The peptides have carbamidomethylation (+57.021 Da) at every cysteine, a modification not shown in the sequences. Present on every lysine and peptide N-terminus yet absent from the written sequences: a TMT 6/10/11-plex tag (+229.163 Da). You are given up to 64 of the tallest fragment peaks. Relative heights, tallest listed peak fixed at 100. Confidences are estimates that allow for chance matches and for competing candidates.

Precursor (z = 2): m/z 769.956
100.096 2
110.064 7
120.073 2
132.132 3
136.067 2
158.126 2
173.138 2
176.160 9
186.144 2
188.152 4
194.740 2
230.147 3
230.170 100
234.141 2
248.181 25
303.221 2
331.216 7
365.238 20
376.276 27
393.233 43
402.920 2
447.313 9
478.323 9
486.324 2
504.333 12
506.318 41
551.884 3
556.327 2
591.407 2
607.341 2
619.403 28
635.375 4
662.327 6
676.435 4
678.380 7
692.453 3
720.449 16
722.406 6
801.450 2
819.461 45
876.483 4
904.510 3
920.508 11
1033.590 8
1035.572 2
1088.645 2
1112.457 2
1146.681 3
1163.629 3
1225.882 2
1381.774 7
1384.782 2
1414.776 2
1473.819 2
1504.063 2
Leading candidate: YLLTPSMQK
Certainty: 0.99
Modifications: only the fixed ones; Elemental formula: C65[13C]8H121N13[15N]2O18S; Calculated mass: 1537.8944 Da; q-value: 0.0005; Taxon: Homo sapiens
Peak labels: 230.170 (intact tag), 365.238 (a1), 376.276 (y1), 393.233 (b1), 478.323 (a2), 486.324 (y2-H2O), 504.333 (y2), 506.318 (b2), 591.407 (a3), 619.403 (b3), 635.375 (y3), 692.453 (a4), 720.449 (b4), 722.406 (y4), 801.450 (y5-H2O), 819.461 (y5), 920.508 (y6), 1033.590 (y7), 1035.572 (b7), 1146.681 (y8), 1163.629 (b8)

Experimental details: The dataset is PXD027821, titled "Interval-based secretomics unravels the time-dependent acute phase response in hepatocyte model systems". Species sampled: Homo sapiens. The sample: material: secretome (cell culture supernatant). Protease: trypsin. Run on Q Exactive.